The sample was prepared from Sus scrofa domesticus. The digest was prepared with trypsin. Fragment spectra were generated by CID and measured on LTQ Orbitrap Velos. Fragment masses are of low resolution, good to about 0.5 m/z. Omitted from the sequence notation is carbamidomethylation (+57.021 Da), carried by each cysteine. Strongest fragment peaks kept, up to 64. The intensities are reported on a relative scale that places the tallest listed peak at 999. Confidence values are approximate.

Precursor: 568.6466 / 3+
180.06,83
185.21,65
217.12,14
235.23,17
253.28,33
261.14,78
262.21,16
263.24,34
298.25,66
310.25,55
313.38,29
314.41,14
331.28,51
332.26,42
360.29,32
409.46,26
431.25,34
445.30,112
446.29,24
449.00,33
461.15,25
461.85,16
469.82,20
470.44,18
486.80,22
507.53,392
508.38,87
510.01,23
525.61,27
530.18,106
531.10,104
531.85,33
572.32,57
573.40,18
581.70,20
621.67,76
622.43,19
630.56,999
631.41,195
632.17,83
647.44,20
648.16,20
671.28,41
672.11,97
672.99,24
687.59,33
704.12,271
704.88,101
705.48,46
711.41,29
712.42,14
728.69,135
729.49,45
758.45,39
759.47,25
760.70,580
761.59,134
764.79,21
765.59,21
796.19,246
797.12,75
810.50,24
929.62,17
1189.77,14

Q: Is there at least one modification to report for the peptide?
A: Yes. Present: oxidation on M4.

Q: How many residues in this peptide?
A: The peptide is 14 residues long.

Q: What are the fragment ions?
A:
b2+: 185.21
b3+: 298.25
y2+: 331.28
b4+: 445.30
y12+++: 507.53
y10++: 630.56
b12++: 687.59
y11++: 704.12
y12++: 760.70
b13++: 765.59
y13++: 796.19

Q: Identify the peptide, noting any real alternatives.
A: IALM(+15.99)PLFQAEKDRR, probability 99%